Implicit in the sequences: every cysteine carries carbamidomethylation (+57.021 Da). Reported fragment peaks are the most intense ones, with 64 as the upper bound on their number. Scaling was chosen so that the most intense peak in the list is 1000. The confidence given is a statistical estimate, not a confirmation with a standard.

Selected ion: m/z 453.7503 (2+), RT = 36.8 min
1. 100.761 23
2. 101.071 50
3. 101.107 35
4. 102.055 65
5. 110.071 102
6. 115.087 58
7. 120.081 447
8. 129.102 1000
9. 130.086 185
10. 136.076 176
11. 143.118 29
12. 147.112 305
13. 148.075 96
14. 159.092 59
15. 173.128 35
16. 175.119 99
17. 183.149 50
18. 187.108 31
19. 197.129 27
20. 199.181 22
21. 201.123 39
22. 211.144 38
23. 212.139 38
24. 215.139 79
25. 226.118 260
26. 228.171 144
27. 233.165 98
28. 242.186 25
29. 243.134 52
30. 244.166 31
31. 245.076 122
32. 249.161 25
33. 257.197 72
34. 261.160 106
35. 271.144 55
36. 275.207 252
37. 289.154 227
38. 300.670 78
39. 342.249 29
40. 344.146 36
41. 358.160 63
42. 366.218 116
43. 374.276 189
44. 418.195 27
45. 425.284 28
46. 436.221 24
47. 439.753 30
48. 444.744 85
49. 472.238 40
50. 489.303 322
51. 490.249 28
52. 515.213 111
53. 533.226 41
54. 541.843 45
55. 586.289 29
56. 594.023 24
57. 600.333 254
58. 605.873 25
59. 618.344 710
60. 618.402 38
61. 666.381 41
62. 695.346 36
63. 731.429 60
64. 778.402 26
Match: [+27.9949]-FLEDVKK
P(correct): 80%
Also possible: nothing close
Measured neutral mass: 905.486 Da
Assigned peaks: 147.112: y1, 275.207: y2, 374.276: y3, 489.303: y4, 618.344: y5, 731.429: y6, 366.218: y6(2+), 289.154: b2, 418.195: b3, 533.226: b4, 129.102: y1-18, 130.086: y1-17, 257.197: y2-18, 600.333: y5-18, 300.670: y5-18(2+), 271.144: b2-18, 515.213: b4-18, 148.075: a1, 261.160: a2, 444.744: p-18(2+), 215.139: int. LE-28, 228.171: int. VK, 243.134: int. LE, 245.076: int. ED, 344.146: int. EDV, 358.160: int. LED, 472.238: int. EDVK, 101.107: imm. K, 102.055: imm. E, 120.081: imm. F

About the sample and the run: Organisms in this study: Homo sapiens and Mycobacterium tuberculosis H37Rv. Experimental condition: material: exhaled breath condensate; extract: total protein, trypsin digest. For digestion, trypsin was used. Acquisition instrument: Q Exactive HF-X.